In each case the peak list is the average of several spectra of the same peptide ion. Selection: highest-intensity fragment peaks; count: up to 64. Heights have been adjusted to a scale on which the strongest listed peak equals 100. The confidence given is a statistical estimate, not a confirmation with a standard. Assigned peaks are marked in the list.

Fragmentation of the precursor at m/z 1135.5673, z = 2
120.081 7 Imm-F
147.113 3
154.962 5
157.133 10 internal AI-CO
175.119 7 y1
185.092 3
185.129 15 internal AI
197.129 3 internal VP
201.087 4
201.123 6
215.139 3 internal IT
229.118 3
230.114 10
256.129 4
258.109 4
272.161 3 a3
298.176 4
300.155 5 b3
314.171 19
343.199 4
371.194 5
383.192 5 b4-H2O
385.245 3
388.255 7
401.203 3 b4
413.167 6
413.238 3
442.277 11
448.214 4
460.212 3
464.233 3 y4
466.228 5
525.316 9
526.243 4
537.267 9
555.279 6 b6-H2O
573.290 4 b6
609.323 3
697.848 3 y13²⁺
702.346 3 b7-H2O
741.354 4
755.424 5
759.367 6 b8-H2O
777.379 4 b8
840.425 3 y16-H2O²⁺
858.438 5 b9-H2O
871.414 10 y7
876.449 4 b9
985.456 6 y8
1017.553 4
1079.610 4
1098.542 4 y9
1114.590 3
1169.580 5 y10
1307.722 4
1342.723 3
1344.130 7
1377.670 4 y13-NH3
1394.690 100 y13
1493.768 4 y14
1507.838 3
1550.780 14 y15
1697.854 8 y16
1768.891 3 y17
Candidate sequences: {"EGITTAFGVPGAAINPFYSAMR": 0.99}
Formula: C103H156N26O30S; Matched intensity: 60%; Cleavages seen: 13 of 21; Species: Escherichia coli

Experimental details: Sample origin: Escherichia coli. Fragmentation = HCD.